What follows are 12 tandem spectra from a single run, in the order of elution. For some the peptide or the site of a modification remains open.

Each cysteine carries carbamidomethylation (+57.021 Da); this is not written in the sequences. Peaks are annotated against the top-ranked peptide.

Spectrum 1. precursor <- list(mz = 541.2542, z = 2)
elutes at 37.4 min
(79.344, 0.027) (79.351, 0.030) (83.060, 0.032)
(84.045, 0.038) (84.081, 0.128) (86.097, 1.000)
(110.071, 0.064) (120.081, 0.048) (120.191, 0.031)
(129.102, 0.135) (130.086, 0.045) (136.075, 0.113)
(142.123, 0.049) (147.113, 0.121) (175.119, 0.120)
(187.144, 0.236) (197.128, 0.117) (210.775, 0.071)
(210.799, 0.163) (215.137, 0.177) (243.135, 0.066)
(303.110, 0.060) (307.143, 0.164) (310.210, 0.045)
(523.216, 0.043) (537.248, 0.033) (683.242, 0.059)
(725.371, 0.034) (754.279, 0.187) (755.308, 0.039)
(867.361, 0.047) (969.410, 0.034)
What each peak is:
147.113 → y1
307.143 → y2
523.216 → y4
683.242 → y5
754.279 → y6
867.361 → y7
215.137 → b2
129.102 → y1-18
130.086 → y1-17
197.128 → b2-18
310.210 → b3-18
187.144 → a2
84.081 → imm. K-17
86.097 → imm. L/I
Candidates:
#1 ITLACTDCK	99%
Modifications: only the fixed ones

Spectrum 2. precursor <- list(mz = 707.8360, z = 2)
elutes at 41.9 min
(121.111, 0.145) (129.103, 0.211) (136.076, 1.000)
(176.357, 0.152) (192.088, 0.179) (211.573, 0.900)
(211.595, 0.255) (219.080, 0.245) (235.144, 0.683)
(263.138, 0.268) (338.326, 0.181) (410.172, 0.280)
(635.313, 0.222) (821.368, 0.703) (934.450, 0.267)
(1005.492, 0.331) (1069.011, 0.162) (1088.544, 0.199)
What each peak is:
635.313 → y6
821.368 → y8
934.450 → y9
1005.492 → y10
263.138 → b2
410.172 → b3
235.144 → a2
219.080 → M[+15.9949]A internal
136.076 → imm. Y
Candidates:
#1 YVM[+15.9949]ALDAGTTSNR	90%
Modifications: oxidation on M3

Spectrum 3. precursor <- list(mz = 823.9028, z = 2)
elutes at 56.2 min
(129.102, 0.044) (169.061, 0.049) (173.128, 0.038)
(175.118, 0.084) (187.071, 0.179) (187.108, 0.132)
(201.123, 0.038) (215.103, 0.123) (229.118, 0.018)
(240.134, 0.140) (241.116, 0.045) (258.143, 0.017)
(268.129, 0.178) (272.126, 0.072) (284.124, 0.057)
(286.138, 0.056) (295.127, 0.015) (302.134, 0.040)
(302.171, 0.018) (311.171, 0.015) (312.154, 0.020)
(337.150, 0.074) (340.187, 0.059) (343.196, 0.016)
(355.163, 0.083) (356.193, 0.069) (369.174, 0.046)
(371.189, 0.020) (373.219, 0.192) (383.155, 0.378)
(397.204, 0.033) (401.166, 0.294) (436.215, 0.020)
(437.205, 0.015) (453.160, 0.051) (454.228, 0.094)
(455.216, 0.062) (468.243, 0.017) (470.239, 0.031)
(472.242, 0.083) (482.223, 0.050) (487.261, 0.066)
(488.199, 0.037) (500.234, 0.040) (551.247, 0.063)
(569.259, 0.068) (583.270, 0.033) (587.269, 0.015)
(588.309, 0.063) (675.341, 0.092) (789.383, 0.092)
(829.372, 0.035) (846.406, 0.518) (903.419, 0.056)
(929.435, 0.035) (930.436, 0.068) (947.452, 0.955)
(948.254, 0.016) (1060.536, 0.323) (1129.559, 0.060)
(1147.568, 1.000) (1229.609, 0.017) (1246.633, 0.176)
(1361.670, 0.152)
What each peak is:
175.118 → y1
373.219 → y3
487.261 → y4
588.309 → y5
675.341 → y6
789.383 → y7
846.406 → y8
947.452 → y9
1060.536 → y10
1147.568 → y11
1246.633 → y12
1361.670 → y13
187.071 → b2
286.138 → b3
401.166 → b4
500.234 → b5
587.269 → b6
356.193 → y3-17
470.239 → y4-17
829.372 → y8-17
929.435 → y9-18
1129.559 → y11-18
1229.609 → y12-17
169.061 → b2-18
268.129 → b3-18
383.155 → b4-18
482.223 → b5-18
569.259 → b6-18
258.143 → a3
472.242 → a5
173.128 → SI-28 internal
187.108 → VS internal
201.123 → SI internal
215.103 → VD internal
272.126 → GVD internal
284.124 → DVS-18 internal
302.134 → DVS internal
302.171 → SIT internal
371.189 → GVDV internal
Candidates:
#1 EGVDVSITGNSTNPTR	99%
Modifications: none

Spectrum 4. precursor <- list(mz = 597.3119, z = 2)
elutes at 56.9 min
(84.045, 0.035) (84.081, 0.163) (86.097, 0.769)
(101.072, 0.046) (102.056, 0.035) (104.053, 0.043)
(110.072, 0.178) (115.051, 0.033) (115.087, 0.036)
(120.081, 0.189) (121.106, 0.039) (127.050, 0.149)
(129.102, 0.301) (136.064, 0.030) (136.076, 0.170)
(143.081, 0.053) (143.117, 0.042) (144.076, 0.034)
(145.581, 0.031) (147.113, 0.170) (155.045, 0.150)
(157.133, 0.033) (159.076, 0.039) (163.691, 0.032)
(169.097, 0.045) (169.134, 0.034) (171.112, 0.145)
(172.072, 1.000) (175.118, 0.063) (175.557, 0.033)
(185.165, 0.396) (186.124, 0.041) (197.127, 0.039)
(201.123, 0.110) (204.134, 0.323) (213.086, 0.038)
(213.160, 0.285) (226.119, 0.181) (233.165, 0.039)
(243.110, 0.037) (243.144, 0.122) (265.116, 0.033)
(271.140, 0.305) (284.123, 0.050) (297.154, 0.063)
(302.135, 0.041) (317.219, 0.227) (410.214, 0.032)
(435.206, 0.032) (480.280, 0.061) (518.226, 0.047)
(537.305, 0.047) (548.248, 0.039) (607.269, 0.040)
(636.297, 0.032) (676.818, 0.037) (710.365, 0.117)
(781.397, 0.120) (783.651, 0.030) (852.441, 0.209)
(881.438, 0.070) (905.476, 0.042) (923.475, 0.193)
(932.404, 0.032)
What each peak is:
147.113 → y1
204.134 → y2
317.219 → y3
480.280 → y4
710.365 → y6
781.397 → y7
852.441 → y8
923.475 → y9
172.072 → b2
271.140 → b3
129.102 → y1-18
186.124 → y2-18
905.476 → y9-18
155.045 → b2-17
144.076 → a2
243.144 → a3
115.087 → AA-28 internal
143.081 → AA internal
143.117 → VA-28 internal
171.112 → VA internal
265.116 → TY internal
284.123 → AET-18 internal
302.135 → AET internal
84.045 → imm. E-18
84.081 → imm. K-17
86.097 → imm. L/I
102.056 → imm. E
136.076 → imm. Y
Candidates:
#1 GNVAAAETYLGK	99%
Modifications: none

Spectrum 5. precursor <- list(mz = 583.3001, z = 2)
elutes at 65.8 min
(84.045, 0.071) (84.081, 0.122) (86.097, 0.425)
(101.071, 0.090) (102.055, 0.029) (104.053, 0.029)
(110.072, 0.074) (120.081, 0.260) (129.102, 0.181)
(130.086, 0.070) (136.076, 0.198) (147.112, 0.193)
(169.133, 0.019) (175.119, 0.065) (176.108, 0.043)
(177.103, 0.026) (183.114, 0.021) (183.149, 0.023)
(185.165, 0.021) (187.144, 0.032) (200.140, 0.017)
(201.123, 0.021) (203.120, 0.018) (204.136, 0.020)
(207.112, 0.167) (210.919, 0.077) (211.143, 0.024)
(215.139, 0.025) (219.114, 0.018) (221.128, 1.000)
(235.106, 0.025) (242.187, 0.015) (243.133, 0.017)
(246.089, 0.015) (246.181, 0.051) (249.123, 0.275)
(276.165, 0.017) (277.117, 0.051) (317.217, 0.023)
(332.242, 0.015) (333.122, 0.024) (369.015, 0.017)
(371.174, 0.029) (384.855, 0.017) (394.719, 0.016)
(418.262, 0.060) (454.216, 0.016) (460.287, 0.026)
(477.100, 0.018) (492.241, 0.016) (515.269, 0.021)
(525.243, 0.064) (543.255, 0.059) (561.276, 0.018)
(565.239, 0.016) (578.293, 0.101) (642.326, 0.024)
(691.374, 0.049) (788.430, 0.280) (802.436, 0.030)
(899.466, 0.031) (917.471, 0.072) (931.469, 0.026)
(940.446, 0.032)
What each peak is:
147.112 → y1
246.181 → y2
317.217 → y3
418.262 → y4
578.293 → y5
691.374 → y6
788.430 → y7
394.719 → y7^2
917.471 → y8
249.123 → b2
129.102 → y1-18
130.086 → y1-17
899.466 → y8-18
221.128 → a2
183.149 → PL-28 internal
211.143 → PL internal
277.117 → FE internal
333.122 → CTA internal
371.174 → PLC internal
543.255 → PLCTA internal
642.326 → PLCTAV internal
84.045 → imm. E-18
84.081 → imm. K-17
86.097 → imm. L/I
102.055 → imm. E
120.081 → imm. F
Candidates:
#1 TFEPLCTAVK	99%
Modifications: only the fixed ones

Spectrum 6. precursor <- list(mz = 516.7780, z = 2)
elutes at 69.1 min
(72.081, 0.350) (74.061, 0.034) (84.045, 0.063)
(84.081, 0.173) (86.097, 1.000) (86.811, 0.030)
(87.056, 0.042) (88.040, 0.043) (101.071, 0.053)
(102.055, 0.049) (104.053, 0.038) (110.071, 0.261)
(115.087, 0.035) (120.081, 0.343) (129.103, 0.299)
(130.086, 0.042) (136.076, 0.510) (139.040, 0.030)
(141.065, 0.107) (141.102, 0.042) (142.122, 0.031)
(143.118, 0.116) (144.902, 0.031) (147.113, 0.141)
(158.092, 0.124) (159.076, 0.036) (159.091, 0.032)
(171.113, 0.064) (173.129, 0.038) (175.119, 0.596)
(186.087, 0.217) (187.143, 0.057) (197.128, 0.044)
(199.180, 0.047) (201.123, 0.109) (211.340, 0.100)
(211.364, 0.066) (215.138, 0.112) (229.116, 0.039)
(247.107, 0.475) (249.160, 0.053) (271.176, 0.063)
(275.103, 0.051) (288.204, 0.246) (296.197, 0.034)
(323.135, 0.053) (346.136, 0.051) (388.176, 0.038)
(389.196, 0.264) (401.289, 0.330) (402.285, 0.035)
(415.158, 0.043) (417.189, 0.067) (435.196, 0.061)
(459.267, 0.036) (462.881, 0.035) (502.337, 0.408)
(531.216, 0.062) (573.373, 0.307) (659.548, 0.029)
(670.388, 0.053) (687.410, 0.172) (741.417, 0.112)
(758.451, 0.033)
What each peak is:
175.119 → y1
288.204 → y2
401.289 → y3
502.337 → y4
573.373 → y5
687.410 → y6
758.451 → y7
275.103 → b2
346.136 → b3
531.216 → b5
158.092 → y1-17
271.176 → y2-17
670.388 → y6-17
741.417 → y7-17
84.045 → a1
247.107 → a2
186.087 → AN internal
187.143 → TL-28 internal
197.128 → TL-18 internal
215.138 → TL internal
74.061 → imm. T
86.097 → imm. L/I
87.056 → imm. N
101.071 → imm. Q
136.076 → imm. Y
Candidates:
#1 [-17.0265]-QYANATLLR	99%
Modifications: cyclisation to pyroglutamate on the N-terminus

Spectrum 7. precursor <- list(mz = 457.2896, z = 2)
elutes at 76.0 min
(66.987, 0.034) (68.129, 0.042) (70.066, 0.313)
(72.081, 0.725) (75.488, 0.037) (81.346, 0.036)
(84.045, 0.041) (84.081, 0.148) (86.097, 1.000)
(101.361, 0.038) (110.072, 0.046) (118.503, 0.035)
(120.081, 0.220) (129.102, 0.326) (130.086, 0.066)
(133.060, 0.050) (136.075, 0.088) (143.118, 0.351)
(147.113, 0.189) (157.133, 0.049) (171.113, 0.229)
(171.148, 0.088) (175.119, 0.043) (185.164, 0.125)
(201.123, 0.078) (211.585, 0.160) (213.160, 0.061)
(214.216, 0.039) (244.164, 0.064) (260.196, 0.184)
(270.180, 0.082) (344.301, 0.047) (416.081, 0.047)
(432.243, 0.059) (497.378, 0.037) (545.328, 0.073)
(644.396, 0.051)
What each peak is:
147.113 → y1
260.196 → y2
432.243 → y4
545.328 → y5
644.396 → y6
171.113 → b2
270.180 → b3
129.102 → y1-18
130.086 → y1-17
143.118 → a2
185.164 → LV-28 internal
213.160 → LV internal
72.081 → imm. V
84.081 → imm. K-17
86.097 → imm. L/I
Candidates:
#1 GLVVIGDIK	99%
Modifications: none

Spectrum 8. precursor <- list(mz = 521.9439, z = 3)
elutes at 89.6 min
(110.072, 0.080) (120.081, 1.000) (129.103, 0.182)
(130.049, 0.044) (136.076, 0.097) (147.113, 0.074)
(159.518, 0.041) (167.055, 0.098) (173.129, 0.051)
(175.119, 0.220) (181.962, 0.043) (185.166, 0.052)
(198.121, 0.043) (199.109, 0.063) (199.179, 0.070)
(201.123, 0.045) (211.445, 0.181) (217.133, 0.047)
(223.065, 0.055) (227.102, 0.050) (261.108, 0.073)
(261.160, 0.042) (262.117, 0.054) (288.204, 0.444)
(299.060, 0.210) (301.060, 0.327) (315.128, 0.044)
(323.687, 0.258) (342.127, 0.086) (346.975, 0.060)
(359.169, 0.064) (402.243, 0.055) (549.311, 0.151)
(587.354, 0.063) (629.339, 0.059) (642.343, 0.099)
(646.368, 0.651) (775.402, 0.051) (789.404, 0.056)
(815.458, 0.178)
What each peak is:
175.119 → y1
288.204 → y2
402.243 → y3
549.311 → y4
646.368 → y5
323.687 → y5^2
775.402 → y6
642.343 → b6
789.404 → b7
629.339 → y5-17
198.121 → b2-18
199.109 → b2-17
173.129 → SL-28 internal
201.123 → SL internal
227.102 → EP internal
262.117 → FN internal
359.169 → PFN internal
120.081 → imm. F
Candidates:
#1 KSLPSEFEPFNLR	99%
Modifications: none

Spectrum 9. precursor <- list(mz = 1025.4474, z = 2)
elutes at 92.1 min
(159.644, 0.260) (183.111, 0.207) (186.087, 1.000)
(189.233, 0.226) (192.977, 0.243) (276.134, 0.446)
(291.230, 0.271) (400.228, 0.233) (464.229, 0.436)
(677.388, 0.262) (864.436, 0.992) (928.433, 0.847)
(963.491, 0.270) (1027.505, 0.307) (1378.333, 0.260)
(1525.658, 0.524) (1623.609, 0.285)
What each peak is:
464.229 → y4
928.433 → y8
1027.505 → y9
186.087 → b2
400.228 → y4-64
864.436 → y8-64
Candidates:
#1 ANFQGECSEVGMYLAM[+15.9949]AR	55%

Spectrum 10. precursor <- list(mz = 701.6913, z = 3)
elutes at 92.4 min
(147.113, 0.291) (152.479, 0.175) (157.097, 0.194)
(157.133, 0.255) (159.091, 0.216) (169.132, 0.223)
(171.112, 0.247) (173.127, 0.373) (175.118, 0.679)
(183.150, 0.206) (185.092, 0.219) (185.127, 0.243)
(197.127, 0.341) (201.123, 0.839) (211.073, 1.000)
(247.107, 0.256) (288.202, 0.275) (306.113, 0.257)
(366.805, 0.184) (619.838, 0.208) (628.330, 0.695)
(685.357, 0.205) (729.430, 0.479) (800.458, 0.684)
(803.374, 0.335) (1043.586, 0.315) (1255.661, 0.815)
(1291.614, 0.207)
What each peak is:
175.118 → y1
288.202 → y2
729.430 → y7
800.458 → y8
1043.586 → y10
1255.661 → y12
628.330 → y12^2
685.357 → y13^2
306.113 → b3
157.133 → LA-28 internal
171.112 → GL internal
185.127 → LA internal
Candidates:
#1 ASM[+15.9949]LAIMNPDDKAGLEAALR	85%
#2 ASMLAIM[+15.9949]NPDDKAGLEAALR	5%
The fragments leave the site open.
Modifications: oxidation on M3

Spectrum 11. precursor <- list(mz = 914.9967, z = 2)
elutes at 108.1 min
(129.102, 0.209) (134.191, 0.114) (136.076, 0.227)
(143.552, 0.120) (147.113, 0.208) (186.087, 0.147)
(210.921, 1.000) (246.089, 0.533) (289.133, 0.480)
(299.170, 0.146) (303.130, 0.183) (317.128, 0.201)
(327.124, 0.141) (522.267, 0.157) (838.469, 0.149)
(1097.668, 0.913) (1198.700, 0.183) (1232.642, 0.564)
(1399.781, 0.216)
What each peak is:
147.113 → y1
1097.668 → y11
1198.700 → y12
1399.781 → y14
246.089 → b3
317.128 → b4
129.102 → y1-18
289.133 → a4
186.087 → GGA internal
299.170 → GGAL internal
303.130 → SNT internal
Candidates:
#1 MGGALSNTPATDLGAIVIK	90%
Modifications: none

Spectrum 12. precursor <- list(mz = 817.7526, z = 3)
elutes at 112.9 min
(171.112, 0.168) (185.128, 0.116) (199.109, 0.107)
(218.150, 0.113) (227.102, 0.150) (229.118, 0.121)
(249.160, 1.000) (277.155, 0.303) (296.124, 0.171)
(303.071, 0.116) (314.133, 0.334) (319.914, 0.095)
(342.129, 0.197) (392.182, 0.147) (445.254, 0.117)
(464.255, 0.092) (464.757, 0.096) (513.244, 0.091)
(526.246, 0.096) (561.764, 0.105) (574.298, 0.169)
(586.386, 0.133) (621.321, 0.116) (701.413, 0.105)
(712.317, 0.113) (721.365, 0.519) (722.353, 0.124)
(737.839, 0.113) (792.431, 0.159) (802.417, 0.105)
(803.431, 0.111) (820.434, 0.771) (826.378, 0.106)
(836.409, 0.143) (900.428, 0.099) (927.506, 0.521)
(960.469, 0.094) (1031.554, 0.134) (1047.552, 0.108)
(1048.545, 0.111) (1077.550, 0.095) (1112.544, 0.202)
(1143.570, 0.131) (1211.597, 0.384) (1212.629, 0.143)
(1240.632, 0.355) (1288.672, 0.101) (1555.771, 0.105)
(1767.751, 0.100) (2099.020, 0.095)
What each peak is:
218.150 → y2
586.386 → y6
701.413 → y7
927.506 → y9
464.255 → y9^2
1143.570 → y11
1240.632 → y12
277.155 → b2
392.182 → b3
836.409 → b7
1112.544 → b9
1211.597 → b10
249.160 → a2
296.124 → PTD-18 internal
314.133 → PTD internal
342.129 → DPE internal
445.254 → PPLH internal
513.244 → HEFV internal
526.246 → PEDIA internal
574.298 → PPLHE internal
721.365 → PPLHEF internal
464.757 → y9^2 isotope
Candidates:
#1 YLDPPLHEFVPTDPEDIAALAK	90%
Modifications: none

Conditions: Sample conditions: organism: human gut metagenome; material: feces. Proteins were proteolysed with trypsin. Spectrometer: Q Exactive HF.